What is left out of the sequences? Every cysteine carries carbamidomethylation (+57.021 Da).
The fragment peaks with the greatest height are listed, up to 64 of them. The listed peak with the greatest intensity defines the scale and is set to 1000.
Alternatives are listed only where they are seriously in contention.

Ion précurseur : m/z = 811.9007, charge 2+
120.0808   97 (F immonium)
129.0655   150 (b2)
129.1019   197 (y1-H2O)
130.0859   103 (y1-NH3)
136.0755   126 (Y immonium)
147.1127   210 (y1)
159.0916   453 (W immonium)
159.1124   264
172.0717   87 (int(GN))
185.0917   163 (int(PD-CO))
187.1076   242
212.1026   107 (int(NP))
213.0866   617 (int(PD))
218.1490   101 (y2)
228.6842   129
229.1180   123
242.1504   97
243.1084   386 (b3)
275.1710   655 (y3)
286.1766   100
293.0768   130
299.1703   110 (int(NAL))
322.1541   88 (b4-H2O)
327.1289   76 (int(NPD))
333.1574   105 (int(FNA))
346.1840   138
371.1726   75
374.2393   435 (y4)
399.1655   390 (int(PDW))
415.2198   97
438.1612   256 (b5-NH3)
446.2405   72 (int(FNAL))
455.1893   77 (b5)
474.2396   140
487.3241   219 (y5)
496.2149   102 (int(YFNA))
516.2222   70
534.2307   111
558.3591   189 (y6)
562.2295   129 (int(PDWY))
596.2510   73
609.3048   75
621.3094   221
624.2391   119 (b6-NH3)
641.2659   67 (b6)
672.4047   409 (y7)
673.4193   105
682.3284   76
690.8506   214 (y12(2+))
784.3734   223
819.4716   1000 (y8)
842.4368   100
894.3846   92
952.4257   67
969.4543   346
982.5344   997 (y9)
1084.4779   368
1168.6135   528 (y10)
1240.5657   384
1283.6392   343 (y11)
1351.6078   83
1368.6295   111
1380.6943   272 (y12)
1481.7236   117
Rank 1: AGNPDWYFNALVGAK
Conf.: 99%
Precursor error: -1.3 ppm; Share of listed intensity explained: 70%; Bond coverage: 13 of 14; Measured neutral mass: 1621.787 Da; Order not shown by the fragments: A1-G2

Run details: Peptides were produced with trypsin as the protease. Tandem mass spectra were obtained on Q Exactive HF by means of HCD fragmentation.